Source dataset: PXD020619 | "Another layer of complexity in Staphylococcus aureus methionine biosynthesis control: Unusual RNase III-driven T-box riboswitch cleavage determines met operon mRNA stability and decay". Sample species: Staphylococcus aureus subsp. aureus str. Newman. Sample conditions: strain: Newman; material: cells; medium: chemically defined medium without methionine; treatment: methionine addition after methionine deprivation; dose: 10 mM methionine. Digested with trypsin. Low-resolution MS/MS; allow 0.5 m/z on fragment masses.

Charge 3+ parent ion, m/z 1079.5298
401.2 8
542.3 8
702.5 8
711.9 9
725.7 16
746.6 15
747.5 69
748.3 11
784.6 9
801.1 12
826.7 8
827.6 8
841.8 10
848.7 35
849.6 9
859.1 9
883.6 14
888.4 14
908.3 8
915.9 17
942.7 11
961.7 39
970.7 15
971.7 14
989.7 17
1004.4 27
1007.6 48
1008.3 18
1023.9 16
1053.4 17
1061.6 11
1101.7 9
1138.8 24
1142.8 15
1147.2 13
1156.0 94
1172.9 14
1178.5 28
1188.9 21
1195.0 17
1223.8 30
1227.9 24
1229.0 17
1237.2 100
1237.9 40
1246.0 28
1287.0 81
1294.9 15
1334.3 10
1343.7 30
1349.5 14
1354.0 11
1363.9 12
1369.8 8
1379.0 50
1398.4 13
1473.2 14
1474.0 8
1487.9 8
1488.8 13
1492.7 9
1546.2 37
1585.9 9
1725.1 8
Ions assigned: y6 at 747.5; y7 at 848.7; y8 at 961.7; y10 at 1223.8; y12^2+ at 711.9; y13 at 1585.9; y19^2+ at 1156.0; y20^2+ at 1237.2; y21^2+ at 1287.0; y22^2+ at 1343.7; y23^2+ at 1379.0; y25^2+ at 1473.2; b14^2+ at 826.7; b15^2+ at 908.3; b17^2+ at 1007.6; b19^2+ at 1138.8; b21^2+ at 1246.0; b26^2+ at 1546.2; y13-18^2+ at 784.6; y23-18^2+ at 1369.8; b7-18 at 746.6; y6 isotope at 748.3; y7 isotope at 849.6
Peptide call: EYSTAIVYPDRENIYQAFDLTPFENIK
Assignment confidence: high
Formula: C149H218N34O47
Calculated mass: 3235.5714 Da
Error: -1.2 ppm
Intensity explained: 56%
Bond coverage: 13 of 26
Source protein: Uracil-DNA glycosylase (ung, A6QEN4)
Protein positions: 26-52